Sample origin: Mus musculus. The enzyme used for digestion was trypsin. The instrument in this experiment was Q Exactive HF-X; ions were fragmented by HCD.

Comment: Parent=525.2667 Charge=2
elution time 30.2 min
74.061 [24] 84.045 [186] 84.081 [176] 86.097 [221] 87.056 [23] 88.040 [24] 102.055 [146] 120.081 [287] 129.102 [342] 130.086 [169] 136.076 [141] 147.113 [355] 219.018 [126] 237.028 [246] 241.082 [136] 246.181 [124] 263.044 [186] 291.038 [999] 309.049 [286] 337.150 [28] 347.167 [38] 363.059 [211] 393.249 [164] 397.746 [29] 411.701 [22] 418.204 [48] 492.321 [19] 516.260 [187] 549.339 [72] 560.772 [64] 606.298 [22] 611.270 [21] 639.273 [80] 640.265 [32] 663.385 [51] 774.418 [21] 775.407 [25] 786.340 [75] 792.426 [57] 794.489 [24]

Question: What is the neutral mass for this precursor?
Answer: It is 1048.519 Da, since (m/z − 1.00728) × 2 gives that value.

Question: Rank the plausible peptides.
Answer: QEENGVFVK
Conf.: 99%

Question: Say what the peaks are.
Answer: y1 = 147.113 | y1-H2O = 129.102 | imm(F) = 120.081 | p-H2O++ = 516.260 | imm(E-H2O) = 84.045 | imm(K-NH3) = 84.081 | y1-NH3 = 130.086 | y3 = 393.249 | imm(E) = 102.055 | b2-NH3 = 241.082 | y2 = 246.181 | b6-H2O = 639.273 | b7-H2O = 786.340 | y5 = 549.339 | y7 = 792.426 | y6 = 663.385 | imm(N) = 87.056 | y7-H2O = 774.418 | y4 = 492.321